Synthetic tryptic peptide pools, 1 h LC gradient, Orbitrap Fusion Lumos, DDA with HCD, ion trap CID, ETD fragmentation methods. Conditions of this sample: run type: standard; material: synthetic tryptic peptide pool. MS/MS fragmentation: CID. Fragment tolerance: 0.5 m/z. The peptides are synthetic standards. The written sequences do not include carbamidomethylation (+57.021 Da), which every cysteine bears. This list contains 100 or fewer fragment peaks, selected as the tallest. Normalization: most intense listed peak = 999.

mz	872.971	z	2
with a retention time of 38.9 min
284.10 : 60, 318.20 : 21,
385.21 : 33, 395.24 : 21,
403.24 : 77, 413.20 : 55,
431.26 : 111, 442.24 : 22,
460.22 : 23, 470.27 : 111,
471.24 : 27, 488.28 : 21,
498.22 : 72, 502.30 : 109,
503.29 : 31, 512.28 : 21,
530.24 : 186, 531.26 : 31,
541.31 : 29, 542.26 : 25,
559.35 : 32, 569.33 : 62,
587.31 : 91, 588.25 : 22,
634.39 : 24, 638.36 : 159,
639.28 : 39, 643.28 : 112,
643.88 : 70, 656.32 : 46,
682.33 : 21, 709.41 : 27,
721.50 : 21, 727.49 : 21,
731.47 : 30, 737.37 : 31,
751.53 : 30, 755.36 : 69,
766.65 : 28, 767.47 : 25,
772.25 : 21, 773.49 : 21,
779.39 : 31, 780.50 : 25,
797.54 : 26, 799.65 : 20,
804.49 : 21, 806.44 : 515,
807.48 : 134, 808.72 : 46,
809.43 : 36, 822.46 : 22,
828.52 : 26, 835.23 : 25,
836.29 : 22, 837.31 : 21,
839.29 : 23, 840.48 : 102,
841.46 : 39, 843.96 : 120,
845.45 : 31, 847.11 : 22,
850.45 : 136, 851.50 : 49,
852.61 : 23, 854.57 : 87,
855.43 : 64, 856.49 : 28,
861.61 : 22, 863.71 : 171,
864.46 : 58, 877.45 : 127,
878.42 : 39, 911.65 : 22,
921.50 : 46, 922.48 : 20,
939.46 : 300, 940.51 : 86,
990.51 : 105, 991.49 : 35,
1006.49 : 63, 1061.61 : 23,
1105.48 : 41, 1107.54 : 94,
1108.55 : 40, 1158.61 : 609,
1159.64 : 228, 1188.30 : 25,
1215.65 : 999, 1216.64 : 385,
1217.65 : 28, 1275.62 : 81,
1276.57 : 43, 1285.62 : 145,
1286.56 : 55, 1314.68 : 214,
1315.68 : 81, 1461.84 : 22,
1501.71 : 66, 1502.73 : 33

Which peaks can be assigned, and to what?
284.10 = b3+; 403.24 = a4+; 413.20 = b4-H2O+; 431.26 = b4+; 470.27 = y4+; 471.24 = y4+ 13C; 502.30 = a5+; 512.28 = b5-H2O+; 530.24 = b5+; 541.31 = y5+; 559.35 = a6+; 569.33 = b6-H2O+; 587.31 = b6+; 588.25 = b6+ 13C; 638.36 = y6+; 639.28 = y6+ 13C; 656.32 = a7+; 709.41 = y7+; 737.37 = b8-H2O+; 755.36 = b8+; 806.44 = y8+; 807.48 = y8+ 13C; 840.48 = a9+; 850.45 = b9-H2O+; 851.50 = b9-H2O+ 13C; 863.71 = precursor-H2O++; 877.45 = y9+; 878.42 = y9+ 13C; 921.50 = b10-H2O+; 922.48 = b10-H2O+ 13C; 939.46 = b10+; 940.51 = b10+ 13C; 990.51 = y10+; 991.49 = y10+ 13C; 1061.61 = y11+; 1107.54 = b12+; 1108.55 = b12+ 13C; 1158.61 = y12+; 1159.64 = y12+ 13C; 1215.65 = y13+; 1216.64 = y13+ 13C; 1275.62 = b14+; 1276.57 = b14+ 13C; 1314.68 = y14+; 1315.68 = y14+ 13C; 1461.84 = y15+; 1501.71 = b16+; 1502.73 = b16+ 13C

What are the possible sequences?
* PDAFVGPALAPAPAPEPK, 99%

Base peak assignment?
m/z: 1215.65 | Ion: y13+ | Description: the last 13 residues (GPALAPAPAPEPK), charge 1+